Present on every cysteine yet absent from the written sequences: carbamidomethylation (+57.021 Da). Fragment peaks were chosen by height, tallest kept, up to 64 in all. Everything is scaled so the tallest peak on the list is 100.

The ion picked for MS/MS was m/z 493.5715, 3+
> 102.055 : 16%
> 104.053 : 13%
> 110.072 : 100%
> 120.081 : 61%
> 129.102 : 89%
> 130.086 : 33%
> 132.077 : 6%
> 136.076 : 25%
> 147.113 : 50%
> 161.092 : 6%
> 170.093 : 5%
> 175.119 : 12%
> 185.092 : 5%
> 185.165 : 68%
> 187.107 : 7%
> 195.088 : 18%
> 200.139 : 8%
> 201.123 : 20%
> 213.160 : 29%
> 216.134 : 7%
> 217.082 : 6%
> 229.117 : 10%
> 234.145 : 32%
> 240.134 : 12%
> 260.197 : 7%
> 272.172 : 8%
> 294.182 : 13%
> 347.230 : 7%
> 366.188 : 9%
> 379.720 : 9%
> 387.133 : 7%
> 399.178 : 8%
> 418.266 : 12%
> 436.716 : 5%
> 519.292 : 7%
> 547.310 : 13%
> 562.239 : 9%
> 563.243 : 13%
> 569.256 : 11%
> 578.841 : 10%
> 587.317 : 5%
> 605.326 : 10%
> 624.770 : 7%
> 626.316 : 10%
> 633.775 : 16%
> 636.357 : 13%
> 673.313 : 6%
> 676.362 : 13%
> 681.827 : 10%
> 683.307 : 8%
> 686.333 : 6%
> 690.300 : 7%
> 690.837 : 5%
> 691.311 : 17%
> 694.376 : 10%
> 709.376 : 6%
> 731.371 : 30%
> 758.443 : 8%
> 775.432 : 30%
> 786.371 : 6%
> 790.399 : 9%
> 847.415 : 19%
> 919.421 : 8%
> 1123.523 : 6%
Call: IVESMGMPDKSER (prob. 99%)
Chemical formula: C60H103N17O22S2
Calculated monoisotopic mass: 1477.6905 Da
Precursor error: +1.5 ppm
Intensity explained: 22%
Bond coverage: 7 of 12
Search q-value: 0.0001
Stretches of unproven order: S4-M5, G6-M7, P8-D9, K10-E12
Fragment matches:
y1: 175.119
y4: 519.292
y6: 731.371
y6 2+: 366.188
y8: 919.421
y10 2+: 569.256
y11 2+: 633.775
y12 2+: 683.307
b2: 213.160
y11-H2O 2+: 624.770
a2: 185.165
imm E: 102.055
imm M: 104.053

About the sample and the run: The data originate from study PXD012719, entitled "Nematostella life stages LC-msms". Source species: Nematostella vectensis. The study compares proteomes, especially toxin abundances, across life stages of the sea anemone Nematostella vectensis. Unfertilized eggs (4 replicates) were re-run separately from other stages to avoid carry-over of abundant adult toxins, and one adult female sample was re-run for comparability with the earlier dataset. The enzyme used for digestion was trypsin. Instrument used: Q Exactive. Fragmentation used: HCD.